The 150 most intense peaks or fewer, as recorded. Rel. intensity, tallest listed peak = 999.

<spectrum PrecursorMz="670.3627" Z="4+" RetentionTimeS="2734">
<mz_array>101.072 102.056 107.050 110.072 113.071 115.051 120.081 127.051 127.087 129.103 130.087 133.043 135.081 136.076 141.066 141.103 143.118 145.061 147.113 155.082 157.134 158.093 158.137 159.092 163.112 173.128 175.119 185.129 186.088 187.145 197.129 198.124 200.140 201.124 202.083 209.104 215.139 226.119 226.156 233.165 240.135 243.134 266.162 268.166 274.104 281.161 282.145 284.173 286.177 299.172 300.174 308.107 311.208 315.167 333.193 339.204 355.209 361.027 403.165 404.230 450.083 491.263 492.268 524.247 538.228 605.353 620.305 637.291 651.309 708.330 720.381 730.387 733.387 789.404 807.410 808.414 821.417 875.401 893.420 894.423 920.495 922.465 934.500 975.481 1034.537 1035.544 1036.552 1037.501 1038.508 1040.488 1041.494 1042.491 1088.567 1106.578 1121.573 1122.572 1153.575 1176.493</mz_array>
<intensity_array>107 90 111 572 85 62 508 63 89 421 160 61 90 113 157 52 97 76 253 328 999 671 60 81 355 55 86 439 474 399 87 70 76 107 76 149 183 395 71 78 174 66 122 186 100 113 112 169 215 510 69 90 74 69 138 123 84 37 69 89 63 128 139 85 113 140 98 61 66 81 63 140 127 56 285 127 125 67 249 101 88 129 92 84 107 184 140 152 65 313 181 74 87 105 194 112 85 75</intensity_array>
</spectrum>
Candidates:
1. ALTLAVGHLDDLPGALSNLSDLHAHK | 99%
PTMs: none
Molecular formula: C118H192N34O37
Explained intensity: 38%
Backbone bonds with an ion: 14 of 25
Neutral mass: 2677.422 Da
Ion assignments: 157.134 a2, 110.072 imm. H, 185.129 b2, 129.103 y1-H2O, 226.119 int(PGA), 807.410 y7, 147.113 y1, 286.177 b3, 1121.573 y10, 268.166 b3-H2O, 284.173 y2, 130.087 y1-NH3, 730.387 y14^2+, 605.353 y5, 492.268 y4, 808.414 y7 iso1, 339.204 int(LPGA), 266.162 y2-H2O, 1122.572 y10 iso1, 1034.537 y9, 1106.578 b11, 920.495 y8, 1088.567 b11-H2O, 355.209 y3, 315.167 int(LSN), 720.381 y6, 158.137 a2 iso1, 789.404 y7-H2O

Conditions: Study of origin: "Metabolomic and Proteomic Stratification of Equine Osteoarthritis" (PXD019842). Origin (species): Equus caballus. Proteolytic enzyme: trypsin. Spectrometer: Q Exactive.